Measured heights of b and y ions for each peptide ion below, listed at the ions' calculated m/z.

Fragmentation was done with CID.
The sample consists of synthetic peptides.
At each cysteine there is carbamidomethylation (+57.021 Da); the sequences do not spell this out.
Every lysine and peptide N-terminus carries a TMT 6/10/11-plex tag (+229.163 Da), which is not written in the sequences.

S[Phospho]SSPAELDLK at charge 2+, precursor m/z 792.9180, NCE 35
(376.276,46) y1
(397.169,12) b1
(459.279,3) y6 2+
(484.201,3) b2
(489.360,100) y2
(507.805,3) y7 2+
(551.321,1) y8 2+
(571.233,8) b3
(594.837,3) y9 2+
(604.387,38) y3
(668.285,9) b4
(717.471,30) y4
(739.323,46) b5
(846.513,12) y5
(868.365,19) b6
(917.551,9) y6
(981.449,10) b7
(1014.603,64) y7
(1096.476,49) b8
(1101.635,14) y8
(1188.667,21) y9
(1209.560,14) b9

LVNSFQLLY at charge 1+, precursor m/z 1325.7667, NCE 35
(442.323,3) b2
(556.366,6) b3
(643.398,7) b4
(790.466,14) b5
(918.525,43) b6
(983.520,3) y8
(1031.609,68) b7
(1144.693,100) b8

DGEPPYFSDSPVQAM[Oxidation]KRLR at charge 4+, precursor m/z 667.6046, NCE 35
(345.197,3) b1
(402.219,3) b2
(448.610,6) y9 3+
(477.620,100) y10 3+
(531.261,97) b3
(544.973,6) y12 3+
(574.350,3) y7 2+
(593.996,15) y13 3+
(623.884,3) y8 2+
(628.314,39) b4
(672.411,3) y9 2+
(680.701,9) y15 3+
(713.052,42) y16 3+
(715.927,42) y10 2+
(773.440,33) y11 2+
(775.074,9) y18 3+
(794.072,3) b17 3+
(816.956,82) y12 2+
(831.766,12) b18 3+
(888.430,52) b6
(890.490,82) y13 2+
(972.022,24) y14 2+
(1020.549,18) y15 2+
(1035.499,6) b7
(1237.557,18) b9

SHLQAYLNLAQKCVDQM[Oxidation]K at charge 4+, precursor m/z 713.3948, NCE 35
(227.634,1) b2 2+
(317.202,3) b1
(326.189,2) y3 2+
(348.206,18) b4 2+
(376.276,16) y1
(383.724,29) b5 2+
(433.236,4) y5 2+
(454.261,8) b2
(461.589,1) y7 3+
(465.256,42) b6 2+
(504.276,6) y8 3+
(513.252,5) y6 2+
(521.798,25) b7 2+
(523.311,11) y2
(527.955,6) y9 3+
(565.649,7) y10 3+
(567.345,10) b3
(578.819,37) b8 2+
(603.664,14) y11 3+
(609.361,19) b12 3+
(635.361,92) b9 2+
(641.358,7) y12 3+
(651.370,16) y3
(662.705,23) b13 3+
(670.880,44) b10 2+
(691.880,100) y7 2+
(695.404,21) b4
(719.392,1) y14 3+
(734.070,10) b15 3+
(734.909,21) b11 2+
(755.910,47) y8 2+
(762.078,4) y15 3+
(766.441,28) b5
(776.756,12) b16 3+
(791.428,84) y9 2+
(799.773,4) y16 3+
(825.768,18) b17 3+
(847.970,23) y10 2+
(865.465,7) y5
(904.992,56) y11 2+
(913.538,12) b12 2+
(929.504,8) b6
(961.534,21) y12 2+
(993.553,5) b13 2+
(1025.496,10) y6
(1042.588,16) b7
(1078.584,8) y14 2+
(1100.601,5) b15 2+
(1156.631,2) b8
(1164.630,2) b16 2+
(1267.685,3) y17 2+
(1269.715,5) b9
(1340.752,1) b10

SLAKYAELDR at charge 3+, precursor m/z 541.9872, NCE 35
(175.119,10) y1
(317.202,2) b1
(403.230,9) y3
(429.794,6) b4 2+
(501.323,1) b3
(511.326,9) b5 2+
(532.273,2) y4
(546.845,2) b6 2+
(562.319,1) y7 2+
(597.838,4) y8 2+
(603.310,2) y5
(611.366,34) b7 2+
(654.380,4) y9 2+
(667.908,9) b8 2+
(725.421,100) b9 2+